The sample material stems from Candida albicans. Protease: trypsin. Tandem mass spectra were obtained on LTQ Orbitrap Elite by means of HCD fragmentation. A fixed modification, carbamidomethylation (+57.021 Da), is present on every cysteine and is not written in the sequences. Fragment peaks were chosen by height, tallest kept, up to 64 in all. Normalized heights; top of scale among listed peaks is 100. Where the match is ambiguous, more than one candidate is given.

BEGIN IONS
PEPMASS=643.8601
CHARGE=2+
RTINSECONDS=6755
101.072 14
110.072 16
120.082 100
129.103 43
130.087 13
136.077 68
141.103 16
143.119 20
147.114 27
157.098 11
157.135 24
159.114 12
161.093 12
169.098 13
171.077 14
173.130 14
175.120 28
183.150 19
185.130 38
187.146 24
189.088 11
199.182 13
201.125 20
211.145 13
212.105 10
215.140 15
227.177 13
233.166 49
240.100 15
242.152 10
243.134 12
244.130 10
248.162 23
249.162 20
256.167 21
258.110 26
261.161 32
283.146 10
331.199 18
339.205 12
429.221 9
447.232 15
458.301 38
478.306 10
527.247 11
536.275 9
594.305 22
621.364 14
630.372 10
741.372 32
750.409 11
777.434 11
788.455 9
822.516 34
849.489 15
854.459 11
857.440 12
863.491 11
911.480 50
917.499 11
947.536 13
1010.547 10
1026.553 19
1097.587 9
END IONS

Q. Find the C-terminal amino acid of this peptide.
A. The residue is lysine (K).

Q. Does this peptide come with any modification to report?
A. No modifications to list.

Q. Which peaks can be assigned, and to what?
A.
ion	m/z
y1	147.11
y2	248.16
y4	458.30
y5	621.36
y6	750.41
y7	863.49
y8	1026.55
b2	261.16
y1-18	129.10
y1-17	130.09
a2	233.17
imm F	120.08
imm Y	136.08

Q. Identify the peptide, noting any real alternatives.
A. IFYLEYPITK, probability 99%